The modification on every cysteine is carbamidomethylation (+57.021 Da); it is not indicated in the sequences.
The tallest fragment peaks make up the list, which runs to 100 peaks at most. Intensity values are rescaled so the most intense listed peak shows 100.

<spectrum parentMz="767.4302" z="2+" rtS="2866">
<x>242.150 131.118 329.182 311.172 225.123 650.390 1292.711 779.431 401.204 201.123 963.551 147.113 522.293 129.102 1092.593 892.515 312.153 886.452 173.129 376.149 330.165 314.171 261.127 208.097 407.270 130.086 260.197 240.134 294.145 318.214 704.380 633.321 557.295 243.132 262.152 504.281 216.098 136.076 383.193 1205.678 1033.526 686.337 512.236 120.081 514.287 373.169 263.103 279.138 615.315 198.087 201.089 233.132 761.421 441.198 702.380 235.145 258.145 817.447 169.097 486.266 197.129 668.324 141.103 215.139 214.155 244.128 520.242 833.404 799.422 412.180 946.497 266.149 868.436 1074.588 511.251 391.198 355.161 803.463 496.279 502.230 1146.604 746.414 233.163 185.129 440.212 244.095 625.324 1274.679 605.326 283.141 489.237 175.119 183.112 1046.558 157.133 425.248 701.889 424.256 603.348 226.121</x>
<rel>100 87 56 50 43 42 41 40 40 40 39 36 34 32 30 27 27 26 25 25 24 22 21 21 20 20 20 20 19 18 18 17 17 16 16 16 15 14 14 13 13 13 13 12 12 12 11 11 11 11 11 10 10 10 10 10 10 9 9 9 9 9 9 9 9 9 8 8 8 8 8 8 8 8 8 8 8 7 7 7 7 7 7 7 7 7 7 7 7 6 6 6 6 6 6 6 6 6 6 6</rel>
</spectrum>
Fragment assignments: 147.113 y(1), 260.197 y(2), 407.270 y(3), 522.293 y(4), 650.390 y(5), 779.431 y(6), 892.515 y(7), 963.551 y(8), 1092.593 y(9), 1205.678 y(10), 603.348 y(10)^2+, 1292.711 y(11), 242.150 b(2), 329.182 b(3), 129.102 y(1)-H2O, 130.086 y(1)-NH3, 504.281 y(4)-H2O, 761.421 y(6)-H2O, 1074.588 y(9)-H2O, 701.889 y(12)-H2O^2+, 702.380 y(12)-NH3^2+, 225.123 b(2)-NH3, 311.172 b(3)-H2O, 312.153 b(3)-NH3, 424.256 b(4)-H2O, 625.324 b(6)-NH3, 214.155 a(2), 157.133 int(AI-CO), 173.129 int(SL-CO), 183.112 int(SL-H2O), 185.129 int(AI), 198.087 int(QS-H2O), 201.089 int(EA), 201.123 int(SL), 216.098 int(QS), 240.134 int(EK-H2O), 244.128 int(KD), 258.145 int(EK), 263.103 int(DF), 314.171 int(LEA), 330.165 int(SLE), 391.198 int(KDF), 401.204 int(SLEA), 520.242 int(EKDF), 120.081 imm. F
Assignment: LQSLEAIEKDFLK (prob. 99%)
Formula: C70H116N16O22; Monoisotopic mass: 1532.8450 Da; Bond coverage: 11 of 12; Order taken from the database: L1-Q2

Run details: Fragmentation = HCD. Origin: chemical peptide synthesis.